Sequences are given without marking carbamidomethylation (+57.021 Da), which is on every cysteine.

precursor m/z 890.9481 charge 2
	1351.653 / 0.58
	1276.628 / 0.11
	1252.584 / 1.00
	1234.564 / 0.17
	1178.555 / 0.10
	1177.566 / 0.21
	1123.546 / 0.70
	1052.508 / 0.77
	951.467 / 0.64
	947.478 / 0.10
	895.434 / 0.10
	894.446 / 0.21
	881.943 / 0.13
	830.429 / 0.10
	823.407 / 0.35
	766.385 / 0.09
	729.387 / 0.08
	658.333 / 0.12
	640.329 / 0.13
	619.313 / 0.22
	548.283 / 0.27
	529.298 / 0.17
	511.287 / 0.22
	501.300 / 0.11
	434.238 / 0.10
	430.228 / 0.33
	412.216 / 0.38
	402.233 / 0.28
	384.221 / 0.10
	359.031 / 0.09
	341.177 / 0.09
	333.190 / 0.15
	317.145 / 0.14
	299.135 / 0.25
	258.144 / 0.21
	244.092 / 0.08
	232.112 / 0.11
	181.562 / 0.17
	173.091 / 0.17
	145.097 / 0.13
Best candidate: TASGLVEATGAGFANTWK
Chance of being right: 99%
Next best: n/a
Chemical formula: C79H121N21O26
Calculated mass: 1779.8792 Da
Mass error: +1.4 ppm
Matched intensity: 87%
Cleavages seen: 14 of 17
Protein: Mucin-2 (MUC2, Q02817)
Protein's organism: Homo sapiens
Measured neutral mass: 1779.882 Da
Order taken from the database: T1-A2, S3-G4, W17-K18
Peak assignments:
1252.584,y12
1052.508,y10
1123.546,y11
951.467,y9
1351.653,y13
412.216,b5-H2O
823.407,y7
430.228,b5
402.233,a5
548.283,y4
299.135,b4-H2O
619.313,y5
511.287,b6-H2O
258.144,internal-SGL
894.446,y8
1234.564,y12-H2O
173.091,b2
529.298,b6
333.190,y2
317.145,b4
640.329,b7-H2O
145.097,a2
881.943,precursor-H2O²⁺
658.333,b7
501.300,a6
434.238,y3
830.429,b9
766.385,y6
729.387,b8
Looks chimeric with: GADFLVTEVENGGSLGSK (2+, m/z 890.44): b3 244.092, y10 947.478, y12 1177.566, y13 1276.628

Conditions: The analysed material came from Homo sapiens. Proteolytic enzyme: trypsin. Fragmentation was carried out by HCD, with Orbitrap Eclipse as the instrument.